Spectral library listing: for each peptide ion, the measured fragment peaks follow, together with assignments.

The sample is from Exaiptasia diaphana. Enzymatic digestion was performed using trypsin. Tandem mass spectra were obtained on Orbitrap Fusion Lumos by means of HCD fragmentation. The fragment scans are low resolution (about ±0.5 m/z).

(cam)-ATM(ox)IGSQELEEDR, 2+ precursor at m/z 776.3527
129.07 / 67.6 b1
136.09 / 23.1
147.07 / 22.0
159.00 / 30.3
175.09 / 43.7 y1
185.11 / 21.2
186.09 / 18.0
213.08 / 20.0
223.12 / 30.4
226.13 / 17.6
230.11 / 23.1 b2
233.12 / 20.4
240.08 / 16.0
244.15 / 58.1
251.11 / 21.2
258.10 / 20.4
288.16 / 25.0
290.03 / 20.6 y2
359.15 / 24.4 b3-H2O
377.13 / 24.7 b3
489.20 / 17.8
500.20 / 17.6
517.14 / 32.2
531.27 / 17.0
532.29 / 28.1
542.25 / 16.8
592.28 / 18.9
605.30 / 19.3
630.25 / 21.5
636.20 / 19.4
637.34 / 19.2
654.18 / 19.9
661.33 / 22.5 y5
662.38 / 16.2
673.29 / 21.1
700.19 / 29.2
702.22 / 15.9
711.16 / 18.4
712.32 / 25.5 y12²⁺
718.24 / 20.9
721.24 / 17.2
735.56 / 18.7
740.34 / 17.3
744.49 / 32.6
754.23 / 18.4
758.27 / 57.8
759.28 / 38.3
767.46 / 42.3 parent-H2O²⁺
768.32 / 18.7
769.39 / 25.3
790.24 / 16.7 y6
832.41 / 16.4
847.28 / 20.5
975.35 / 19.8
1005.36 / 29.8 y8
1012.41 / 39.1
1013.47 / 19.0
1062.35 / 100.0 y9
1063.35 / 47.4 y9 13C
1119.35 / 61.1
1120.35 / 41.7
1175.37 / 36.8 y10
1176.39 / 25.0 y10 13C
1232.41 / 20.4
Estimated probability: 0.85